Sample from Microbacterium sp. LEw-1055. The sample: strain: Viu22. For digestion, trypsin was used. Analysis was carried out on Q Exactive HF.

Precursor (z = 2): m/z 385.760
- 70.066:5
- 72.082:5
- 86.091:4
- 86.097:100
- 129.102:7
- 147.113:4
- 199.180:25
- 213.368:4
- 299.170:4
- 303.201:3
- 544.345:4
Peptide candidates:
1) LLAGLGVK (confidence 0.90)
Mods: none; Molecular formula: C36H67N9O9; Theoretical neutral mass: 769.5062 Da; Share of listed intensity explained: 92%; Cleavages seen: 3 of 7; Stretches of unproven order: A3-L5, G6-V7
Fragment ions:
  147.113 y1
  303.201 y3
  544.345 y6
  129.102 y1-H2O
  199.180 a2
  299.170 int(AGLG)
  72.082 V immonium
  86.097 L/I immonium